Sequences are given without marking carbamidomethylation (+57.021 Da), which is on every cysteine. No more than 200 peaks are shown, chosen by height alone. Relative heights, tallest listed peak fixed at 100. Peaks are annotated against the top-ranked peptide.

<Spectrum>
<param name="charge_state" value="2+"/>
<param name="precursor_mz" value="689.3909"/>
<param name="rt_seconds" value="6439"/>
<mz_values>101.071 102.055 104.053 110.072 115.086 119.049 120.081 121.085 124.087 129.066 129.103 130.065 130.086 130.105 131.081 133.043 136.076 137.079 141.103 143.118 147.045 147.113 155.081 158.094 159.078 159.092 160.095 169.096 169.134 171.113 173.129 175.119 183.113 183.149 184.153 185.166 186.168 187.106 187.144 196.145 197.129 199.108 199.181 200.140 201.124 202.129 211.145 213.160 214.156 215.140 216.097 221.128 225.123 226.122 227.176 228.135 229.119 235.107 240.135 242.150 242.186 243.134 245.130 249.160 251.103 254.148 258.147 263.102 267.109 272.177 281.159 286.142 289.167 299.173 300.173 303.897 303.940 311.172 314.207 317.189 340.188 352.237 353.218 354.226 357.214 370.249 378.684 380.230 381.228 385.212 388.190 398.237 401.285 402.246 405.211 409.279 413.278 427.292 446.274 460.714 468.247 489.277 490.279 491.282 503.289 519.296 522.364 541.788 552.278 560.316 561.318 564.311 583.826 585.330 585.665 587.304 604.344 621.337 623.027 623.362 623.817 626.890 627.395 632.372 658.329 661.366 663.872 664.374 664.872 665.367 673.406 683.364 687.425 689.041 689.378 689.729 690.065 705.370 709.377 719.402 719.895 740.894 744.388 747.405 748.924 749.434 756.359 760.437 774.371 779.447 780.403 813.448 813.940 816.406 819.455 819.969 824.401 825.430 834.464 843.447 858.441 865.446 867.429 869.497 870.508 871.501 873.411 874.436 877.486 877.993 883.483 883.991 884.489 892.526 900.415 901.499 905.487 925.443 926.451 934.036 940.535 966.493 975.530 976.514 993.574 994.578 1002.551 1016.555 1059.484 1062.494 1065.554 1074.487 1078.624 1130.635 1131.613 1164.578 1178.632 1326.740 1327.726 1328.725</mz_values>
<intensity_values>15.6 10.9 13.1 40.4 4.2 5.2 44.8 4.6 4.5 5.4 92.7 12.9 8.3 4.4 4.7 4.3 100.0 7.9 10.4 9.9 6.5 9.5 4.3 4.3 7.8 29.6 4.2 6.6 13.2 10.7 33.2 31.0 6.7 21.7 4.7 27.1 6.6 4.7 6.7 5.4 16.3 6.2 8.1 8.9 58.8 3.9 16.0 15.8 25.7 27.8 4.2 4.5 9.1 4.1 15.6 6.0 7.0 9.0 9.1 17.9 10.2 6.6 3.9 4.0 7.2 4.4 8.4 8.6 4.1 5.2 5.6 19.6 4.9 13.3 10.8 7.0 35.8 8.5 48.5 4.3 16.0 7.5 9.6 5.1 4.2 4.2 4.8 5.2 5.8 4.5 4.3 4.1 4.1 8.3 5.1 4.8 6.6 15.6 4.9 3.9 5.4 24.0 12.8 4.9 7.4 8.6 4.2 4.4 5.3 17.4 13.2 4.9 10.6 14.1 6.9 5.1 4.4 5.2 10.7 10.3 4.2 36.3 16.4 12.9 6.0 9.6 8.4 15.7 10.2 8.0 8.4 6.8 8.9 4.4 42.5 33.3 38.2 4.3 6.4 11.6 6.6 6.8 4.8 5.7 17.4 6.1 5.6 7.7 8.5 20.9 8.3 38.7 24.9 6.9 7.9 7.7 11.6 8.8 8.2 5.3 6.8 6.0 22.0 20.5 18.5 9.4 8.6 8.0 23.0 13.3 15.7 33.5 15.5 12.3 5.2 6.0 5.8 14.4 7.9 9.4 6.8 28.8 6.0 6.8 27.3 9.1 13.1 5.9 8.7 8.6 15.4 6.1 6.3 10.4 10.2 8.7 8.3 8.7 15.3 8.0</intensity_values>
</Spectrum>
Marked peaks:
  120.081 imm F
  121.085 imm F M+1
  158.094 y1-NH3
  175.119 y1
  201.124 a2
  202.129 a2 M+1
  229.119 b2
  258.147 a3
  286.142 b3
  357.214 a4
  385.212 b4
  468.247 b5-H2O
  519.296 y5
  623.362 y12-NH3 2+
  632.372 y6
  779.447 y7
  892.526 y8
  993.574 y9
  994.578 y9 M+1
Peptide: DLGVTIFIVSTGR
Probability: 0.99
Modifications: none; Formula: C62H104N16O19; Monoisotopic mass: 1376.7664 Da; Share of listed intensity explained: 12%; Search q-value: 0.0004; Protein: von Willebrand factor A domain-containing protein 1 (Vwa1, Q8R2Z5); Order taken from the database: D1-L2, V9-G12

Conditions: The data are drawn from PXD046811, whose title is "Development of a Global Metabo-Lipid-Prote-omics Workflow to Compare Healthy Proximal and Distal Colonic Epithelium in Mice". Sampled organism(s): Mus musculus. Conditions of this sample: genotype: wild type; health: healthy. Proteolytic enzyme: trypsin. Which instrument and fragmentation? Q Exactive HF-X and HCD.